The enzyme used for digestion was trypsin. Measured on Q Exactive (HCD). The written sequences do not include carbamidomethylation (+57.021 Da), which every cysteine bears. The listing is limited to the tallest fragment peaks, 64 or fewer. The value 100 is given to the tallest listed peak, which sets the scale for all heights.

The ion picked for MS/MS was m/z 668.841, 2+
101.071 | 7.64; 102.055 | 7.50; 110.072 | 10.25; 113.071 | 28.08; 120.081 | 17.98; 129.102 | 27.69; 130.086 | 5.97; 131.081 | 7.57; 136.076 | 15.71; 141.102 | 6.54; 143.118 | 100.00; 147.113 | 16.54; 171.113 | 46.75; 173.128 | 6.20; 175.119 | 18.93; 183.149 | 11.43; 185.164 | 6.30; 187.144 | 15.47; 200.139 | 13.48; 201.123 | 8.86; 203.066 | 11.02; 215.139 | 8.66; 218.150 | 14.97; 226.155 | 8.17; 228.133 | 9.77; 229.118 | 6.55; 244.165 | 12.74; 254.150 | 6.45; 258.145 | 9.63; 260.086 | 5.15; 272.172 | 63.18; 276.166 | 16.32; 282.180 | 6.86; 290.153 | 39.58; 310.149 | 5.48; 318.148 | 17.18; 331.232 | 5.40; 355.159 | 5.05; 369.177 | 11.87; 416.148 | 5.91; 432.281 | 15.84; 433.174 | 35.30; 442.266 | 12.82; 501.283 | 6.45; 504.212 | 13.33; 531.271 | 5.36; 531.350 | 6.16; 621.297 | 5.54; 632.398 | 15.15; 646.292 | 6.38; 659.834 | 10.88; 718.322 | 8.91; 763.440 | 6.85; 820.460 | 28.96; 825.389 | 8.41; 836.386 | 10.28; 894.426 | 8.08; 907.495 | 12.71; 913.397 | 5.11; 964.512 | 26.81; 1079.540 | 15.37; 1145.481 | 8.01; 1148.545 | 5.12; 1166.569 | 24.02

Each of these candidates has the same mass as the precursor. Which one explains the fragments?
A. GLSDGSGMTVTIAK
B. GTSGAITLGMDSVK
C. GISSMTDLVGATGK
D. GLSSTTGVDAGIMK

(A)
The counts of b and y ions that match are 14 for A, 1 for B, 5 for C and 5 for D.

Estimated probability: 99%
Ion assignments:
ion	m/z
a2	143.118
b2	171.113
y8	820.460
y1-H2O	129.102
y10	964.512
y12	1166.569
y1	147.113
y4	432.281
int. TI-CO	187.144
y11	1079.540
y6	632.398
y2	218.150
y2-H2O	200.139
y9	907.495
int. SD	203.066
precursor-H2O++	659.834
b3	258.145
y2-NH3	201.123
int. TI	215.139
y7	763.440
y5	531.350
y1-NH3	130.086
y3	331.232
y11-H2O++	531.271
int. SDG	260.086
b4-H2O	355.159